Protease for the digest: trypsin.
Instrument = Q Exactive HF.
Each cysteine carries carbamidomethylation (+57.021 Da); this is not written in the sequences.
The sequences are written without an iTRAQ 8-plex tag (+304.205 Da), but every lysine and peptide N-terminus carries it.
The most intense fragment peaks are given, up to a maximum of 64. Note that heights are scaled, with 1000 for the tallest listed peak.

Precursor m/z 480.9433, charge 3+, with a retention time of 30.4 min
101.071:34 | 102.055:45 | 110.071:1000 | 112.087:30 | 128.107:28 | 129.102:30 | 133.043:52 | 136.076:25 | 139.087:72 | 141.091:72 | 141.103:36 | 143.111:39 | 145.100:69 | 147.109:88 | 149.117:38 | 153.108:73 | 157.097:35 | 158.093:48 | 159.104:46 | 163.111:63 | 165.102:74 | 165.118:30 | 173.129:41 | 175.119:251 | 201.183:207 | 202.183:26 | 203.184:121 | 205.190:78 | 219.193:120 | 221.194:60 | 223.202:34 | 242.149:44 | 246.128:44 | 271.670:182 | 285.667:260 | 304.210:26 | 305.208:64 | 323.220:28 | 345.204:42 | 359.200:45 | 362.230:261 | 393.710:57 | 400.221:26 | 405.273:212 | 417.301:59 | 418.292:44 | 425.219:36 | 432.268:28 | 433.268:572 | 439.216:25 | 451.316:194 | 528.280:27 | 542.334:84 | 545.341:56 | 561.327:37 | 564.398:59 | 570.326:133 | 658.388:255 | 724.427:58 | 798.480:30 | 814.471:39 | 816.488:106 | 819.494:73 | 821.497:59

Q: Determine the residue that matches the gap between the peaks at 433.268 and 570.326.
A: The two peaks differ by 137.058; this matches histidine (H), residue mass 137.059.

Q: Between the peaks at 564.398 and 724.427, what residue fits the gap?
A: Peak-to-peak difference 160.029; matches cysteine (C) with carbamidomethylation, residue mass 160.031.

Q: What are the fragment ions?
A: 451.316 -> y1 +K, 564.398 -> y2 +L, 724.427 -> y3 +C, 362.230 -> b1 +G, 433.268 -> b2 +A, 570.326 -> b3 +H, 285.667 -> b3^2, 359.200 -> b4^2 +F, 439.216 -> b5^2 +C, 405.273 -> a2, 542.334 -> a3, 110.071 -> imm(H), 133.043 -> imm(C(cam)), 305.208 -> cleaved tag

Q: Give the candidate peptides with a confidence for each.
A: GAHFCLK [98%]

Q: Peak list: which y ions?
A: y1, y2 and y3.

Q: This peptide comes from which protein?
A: Dysferlin (A0A8C2S3A3), residues 412 to 418 (other genes whose proteins hold it: 4).

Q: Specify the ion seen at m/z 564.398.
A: At m/z 564.398 the ion is y2, which denotes the last 2 residues (LK), charge 1+.